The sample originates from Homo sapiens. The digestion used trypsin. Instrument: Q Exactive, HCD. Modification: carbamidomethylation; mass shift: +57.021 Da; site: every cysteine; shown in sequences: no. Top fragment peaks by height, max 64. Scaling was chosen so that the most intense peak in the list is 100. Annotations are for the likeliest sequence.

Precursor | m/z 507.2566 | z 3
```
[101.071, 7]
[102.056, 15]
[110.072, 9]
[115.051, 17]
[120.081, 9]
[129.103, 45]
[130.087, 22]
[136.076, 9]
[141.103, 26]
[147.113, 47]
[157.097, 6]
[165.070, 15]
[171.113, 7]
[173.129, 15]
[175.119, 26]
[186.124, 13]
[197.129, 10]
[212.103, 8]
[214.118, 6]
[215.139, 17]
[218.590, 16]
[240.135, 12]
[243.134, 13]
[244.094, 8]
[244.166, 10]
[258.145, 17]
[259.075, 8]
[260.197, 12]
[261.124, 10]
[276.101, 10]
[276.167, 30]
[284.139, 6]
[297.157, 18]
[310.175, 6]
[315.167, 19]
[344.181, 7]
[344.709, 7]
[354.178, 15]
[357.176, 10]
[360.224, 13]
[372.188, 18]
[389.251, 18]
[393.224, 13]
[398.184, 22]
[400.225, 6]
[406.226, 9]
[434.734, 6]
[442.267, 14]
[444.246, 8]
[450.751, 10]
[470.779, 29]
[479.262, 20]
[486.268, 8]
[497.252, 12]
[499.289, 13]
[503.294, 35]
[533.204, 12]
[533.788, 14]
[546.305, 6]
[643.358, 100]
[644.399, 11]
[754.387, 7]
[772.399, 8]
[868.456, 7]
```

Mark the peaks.
175.12 y1
276.17 y2
389.25 y3
503.29 y4
276.10 b2
533.20 b4
186.12 y3-H2O 2+
486.27 y4-NH3
212.10 b2-CH4SO
259.08 b2-NH3
101.07 Imm-Q
102.06 Imm-E

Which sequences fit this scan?
M[+15.9949]QQELEK[+114.0429]NITR
P(correct): 99%

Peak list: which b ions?
b2 and b4.

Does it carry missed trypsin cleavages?
No, none.

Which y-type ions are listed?
y1, y2, y3 and y4.

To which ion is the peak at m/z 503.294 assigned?
The m/z 503.294 peak is y4, meaning the last 4 residues (NITR), charge 1+.